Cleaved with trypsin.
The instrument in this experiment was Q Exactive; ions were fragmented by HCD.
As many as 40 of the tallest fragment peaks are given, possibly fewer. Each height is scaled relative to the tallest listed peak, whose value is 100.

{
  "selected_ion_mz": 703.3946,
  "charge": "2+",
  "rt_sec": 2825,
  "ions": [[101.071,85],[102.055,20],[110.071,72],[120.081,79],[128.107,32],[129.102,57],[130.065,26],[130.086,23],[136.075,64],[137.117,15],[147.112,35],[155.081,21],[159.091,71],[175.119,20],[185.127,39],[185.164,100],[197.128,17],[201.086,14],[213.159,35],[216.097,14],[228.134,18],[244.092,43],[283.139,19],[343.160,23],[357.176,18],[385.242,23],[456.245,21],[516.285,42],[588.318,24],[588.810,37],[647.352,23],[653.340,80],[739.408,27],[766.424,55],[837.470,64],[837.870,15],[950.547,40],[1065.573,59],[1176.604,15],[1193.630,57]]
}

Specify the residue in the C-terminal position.
That is arginine (R).

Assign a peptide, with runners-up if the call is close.
IVQDLALHMSLR[Label:13C(6)15N(4)]
Certainty: 99%

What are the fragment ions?
185.164 is a2+ | 101.071 is imm Q | 653.340 is y5+ | 110.071 is imm H | 837.470 is y7+ | 1065.573 is y9+ | 1193.630 is y10+ | 766.424 is y6+ | 244.092 is QD internal | 516.285 is y4+ | 950.547 is y8+ | 185.127 is y1+ | 588.810 is y10-NH3++ | 213.159 is b2+ | 588.318 is y10-H2O++ | 385.242 is y3+ | 343.160 is VQD internal | 456.245 is b4+ | 357.176 is QDL internal | 228.134 is VQ internal | 1176.604 is y10-NH3+ | 216.097 is QD-CO internal

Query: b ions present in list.
b2 and b4.

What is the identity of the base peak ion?
Identity of m/z 185.164: a2+ - the first 2 residues (IV), charge 1+, minus CO.

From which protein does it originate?
Replication factor C subunit 1 (RFC1, P35251), residues 975 to 986.

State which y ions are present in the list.
y1, y3, y4, y5, y6, y7, y8, y9 and y10.